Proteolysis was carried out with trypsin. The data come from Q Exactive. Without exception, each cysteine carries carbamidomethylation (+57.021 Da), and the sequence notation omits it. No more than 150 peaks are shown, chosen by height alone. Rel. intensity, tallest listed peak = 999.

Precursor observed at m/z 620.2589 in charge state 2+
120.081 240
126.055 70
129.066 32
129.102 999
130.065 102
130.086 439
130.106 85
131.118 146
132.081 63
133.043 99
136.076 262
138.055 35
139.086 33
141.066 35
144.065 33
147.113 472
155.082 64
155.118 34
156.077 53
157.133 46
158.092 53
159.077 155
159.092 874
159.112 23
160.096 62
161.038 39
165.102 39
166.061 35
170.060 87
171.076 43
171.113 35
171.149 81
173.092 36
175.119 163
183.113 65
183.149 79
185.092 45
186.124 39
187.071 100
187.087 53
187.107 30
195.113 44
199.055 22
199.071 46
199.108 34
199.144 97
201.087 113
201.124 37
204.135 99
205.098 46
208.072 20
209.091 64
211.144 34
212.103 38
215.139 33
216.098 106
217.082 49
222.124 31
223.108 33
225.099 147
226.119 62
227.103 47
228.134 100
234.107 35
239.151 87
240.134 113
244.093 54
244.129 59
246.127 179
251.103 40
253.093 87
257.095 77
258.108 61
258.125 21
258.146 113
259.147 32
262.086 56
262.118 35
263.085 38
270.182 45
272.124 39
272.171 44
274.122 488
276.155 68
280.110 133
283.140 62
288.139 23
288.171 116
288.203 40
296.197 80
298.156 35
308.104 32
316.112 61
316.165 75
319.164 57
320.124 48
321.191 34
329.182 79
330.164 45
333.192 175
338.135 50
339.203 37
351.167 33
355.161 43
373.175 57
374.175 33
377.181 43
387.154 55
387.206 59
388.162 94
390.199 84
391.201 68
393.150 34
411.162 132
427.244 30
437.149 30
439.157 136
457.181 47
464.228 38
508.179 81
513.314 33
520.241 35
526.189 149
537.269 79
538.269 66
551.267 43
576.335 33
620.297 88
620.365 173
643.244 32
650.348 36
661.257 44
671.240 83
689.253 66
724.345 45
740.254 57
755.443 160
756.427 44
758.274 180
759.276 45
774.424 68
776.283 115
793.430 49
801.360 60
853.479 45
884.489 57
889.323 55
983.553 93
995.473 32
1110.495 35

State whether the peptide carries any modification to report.
Yes, the peptide has deamidation on N1.

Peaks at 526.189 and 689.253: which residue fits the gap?
The observed gap, 163.064, agrees with the residue mass of tyrosine (Y), 163.063.

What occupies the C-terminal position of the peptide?
K, that is, lysine.

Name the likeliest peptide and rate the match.
N[Deamidated]ADHSYSMWK (confident, 99%)

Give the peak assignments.
y1-H2O = 129.102 | y1-NH3 = 130.086 | y1-H2O 13C = 130.106 | imm(Y) = 136.076 | y1 = 147.113 | a2 = 159.077 | imm(W) = 159.092 | imm(W) 13C = 160.096 | b2 = 187.071 | y2-NH3 = 316.165 | internal SYS-H2O = 320.124 | y2 = 333.192 | internal SYS = 338.135 | internal HSY = 388.162 | a4 = 411.162 | b4 = 439.157 | y3 = 464.228 | b5-H2O = 508.179 | b5 = 526.189 | y4 = 551.267 | a6 = 661.257 | b6-H2O = 671.240 | b6 = 689.253 | b7-H2O = 758.274 | b7-H2O 13C = 759.276 | b7 = 776.283 | y6 = 801.360 | b8-H2O = 889.323

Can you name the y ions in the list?
y1, y2, y3, y4 and y6.

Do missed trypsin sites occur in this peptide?
No missed cleavages.

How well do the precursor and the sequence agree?
The calculated m/z equals 620.2586; accordingly, the error equals +0.5 ppm.